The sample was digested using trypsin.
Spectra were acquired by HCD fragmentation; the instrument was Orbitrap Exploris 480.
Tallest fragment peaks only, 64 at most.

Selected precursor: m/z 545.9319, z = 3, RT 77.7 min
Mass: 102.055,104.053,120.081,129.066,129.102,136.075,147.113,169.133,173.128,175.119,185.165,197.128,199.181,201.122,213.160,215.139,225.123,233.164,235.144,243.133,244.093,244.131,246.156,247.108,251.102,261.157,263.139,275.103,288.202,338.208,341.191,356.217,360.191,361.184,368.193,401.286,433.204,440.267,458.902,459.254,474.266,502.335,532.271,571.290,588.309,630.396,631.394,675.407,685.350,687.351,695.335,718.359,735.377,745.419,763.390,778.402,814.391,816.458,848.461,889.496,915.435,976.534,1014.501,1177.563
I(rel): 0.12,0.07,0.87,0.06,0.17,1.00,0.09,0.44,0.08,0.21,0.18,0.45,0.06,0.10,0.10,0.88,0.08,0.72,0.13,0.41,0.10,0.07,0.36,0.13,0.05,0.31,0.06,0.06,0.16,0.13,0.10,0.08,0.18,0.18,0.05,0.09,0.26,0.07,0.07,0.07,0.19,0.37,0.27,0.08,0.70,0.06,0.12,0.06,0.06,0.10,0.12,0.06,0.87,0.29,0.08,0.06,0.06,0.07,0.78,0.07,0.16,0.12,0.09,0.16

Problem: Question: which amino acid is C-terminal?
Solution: Lysine, K.

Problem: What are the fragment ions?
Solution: 147.113 y1, 261.157 y2, 433.204 y4, 532.271 y5, 695.335 y6, 213.160 b2, 778.402 b7, 129.102 y1-H2O, 244.131 y2-NH3, 185.165 a2, 136.075 imm. Y

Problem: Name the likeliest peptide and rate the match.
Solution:
- LVYSLSDYYVGDNK (confidence 99%)
Another precursor seems to contribute: EILFNIDAR [z=2] - 175.119 y1, 243.133 b2, 246.156 y2, 356.217 b3, 361.184 y3, 474.266 y4, 588.309 y5, 735.377 y6, 848.461 y7